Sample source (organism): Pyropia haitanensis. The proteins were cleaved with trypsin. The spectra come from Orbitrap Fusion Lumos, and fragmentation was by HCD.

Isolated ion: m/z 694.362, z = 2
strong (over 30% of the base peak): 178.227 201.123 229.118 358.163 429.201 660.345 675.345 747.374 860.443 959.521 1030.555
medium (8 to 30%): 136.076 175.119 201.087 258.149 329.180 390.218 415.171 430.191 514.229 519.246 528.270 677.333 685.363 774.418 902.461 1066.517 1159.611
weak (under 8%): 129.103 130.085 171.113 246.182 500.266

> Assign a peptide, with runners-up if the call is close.
DIEAVLSPGMEVK
Estimated confidence: near certain, 99%

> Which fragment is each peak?
246.182 (y2+), 660.345 (y6+), 747.374 (y7+), 860.443 (y8+), 959.521 (y9+), 1030.555 (y10+), 1159.611 (y11+), 229.118 (b2+), 358.163 (b3+), 429.201 (b4+), 528.270 (b5+), 129.103 (y1-H2O+), 130.085 (y1-NH3+), 201.123 (a2+), 685.363 (parent-H2O++), 171.113 (internal AV), 201.087 (internal EA)

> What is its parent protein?
Uncharacterized protein (I4F81_005447, A0ACC3BYQ8, Pyropia yezoensis), residues 296 to 308; the same sequence is also encoded elsewhere (other genes: 1).

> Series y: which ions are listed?
y2, y6, y7, y8, y9, y10 and y11.